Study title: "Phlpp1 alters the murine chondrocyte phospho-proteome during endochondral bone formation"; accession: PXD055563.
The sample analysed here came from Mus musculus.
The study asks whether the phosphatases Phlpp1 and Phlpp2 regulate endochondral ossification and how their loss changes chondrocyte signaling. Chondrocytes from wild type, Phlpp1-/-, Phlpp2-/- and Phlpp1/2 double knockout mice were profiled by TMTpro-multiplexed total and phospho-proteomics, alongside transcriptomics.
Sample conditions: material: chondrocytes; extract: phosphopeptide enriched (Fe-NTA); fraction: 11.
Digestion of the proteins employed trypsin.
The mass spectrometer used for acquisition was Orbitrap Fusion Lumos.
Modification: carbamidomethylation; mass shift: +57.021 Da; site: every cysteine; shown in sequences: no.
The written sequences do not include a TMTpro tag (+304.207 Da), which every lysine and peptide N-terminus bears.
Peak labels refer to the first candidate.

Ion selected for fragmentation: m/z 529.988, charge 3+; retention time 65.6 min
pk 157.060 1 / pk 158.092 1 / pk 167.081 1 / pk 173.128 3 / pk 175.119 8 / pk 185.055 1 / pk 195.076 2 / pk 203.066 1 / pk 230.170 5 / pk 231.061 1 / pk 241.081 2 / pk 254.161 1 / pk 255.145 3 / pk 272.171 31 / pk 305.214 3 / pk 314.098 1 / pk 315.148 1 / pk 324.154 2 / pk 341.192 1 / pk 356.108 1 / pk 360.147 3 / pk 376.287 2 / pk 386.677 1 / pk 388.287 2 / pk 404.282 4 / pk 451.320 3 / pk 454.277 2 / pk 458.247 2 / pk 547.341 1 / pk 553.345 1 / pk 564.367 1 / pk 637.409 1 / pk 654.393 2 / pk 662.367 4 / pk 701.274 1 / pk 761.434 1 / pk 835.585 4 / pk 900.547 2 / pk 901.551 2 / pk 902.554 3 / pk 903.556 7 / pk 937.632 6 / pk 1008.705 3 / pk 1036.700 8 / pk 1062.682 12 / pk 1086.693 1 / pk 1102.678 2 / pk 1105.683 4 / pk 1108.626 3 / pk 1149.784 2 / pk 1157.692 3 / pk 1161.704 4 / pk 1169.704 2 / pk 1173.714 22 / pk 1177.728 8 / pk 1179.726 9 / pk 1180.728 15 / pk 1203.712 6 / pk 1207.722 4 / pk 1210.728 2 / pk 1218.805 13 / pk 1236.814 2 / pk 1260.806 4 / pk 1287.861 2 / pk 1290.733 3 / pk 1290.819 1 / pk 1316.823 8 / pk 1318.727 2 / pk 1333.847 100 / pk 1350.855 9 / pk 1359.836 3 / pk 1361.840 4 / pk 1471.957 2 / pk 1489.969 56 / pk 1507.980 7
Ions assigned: [(158.092, "y1-17"), (175.119, "y1"), (254.161, "y2-18"), (255.145, "y2-17"), (272.171, "y2"), (305.214, "intact tag"), (341.192, "y3-98"), (376.287, "a1"), (404.282, "b1"), (454.277, "y4-98"), (553.345, "y5-98"), (654.393, "y6-98"), (937.632, "b3"), (1008.705, "a4"), (1036.700, "b4"), (1086.693, "y7-98"), (1149.784, "b5"), (1218.805, "b6-98")]
Peptide matches:
#1 VKTVIS(ph)PR - 0.99
Mods: phosphorylation on S6
Elemental formula: C56[13C]14H125N14[15N]4O20P
Calculated mass: 1586.9406 Da
Backbone bonds with an ion: 6 of 7
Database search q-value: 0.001
From protein: Serine/arginine repetitive matrix protein 2 (Srrm2, Q8BTI8)
Residues: 893-900
Precursor neutral mass: 1586.942 Da
Order not shown by the fragments: K2-T3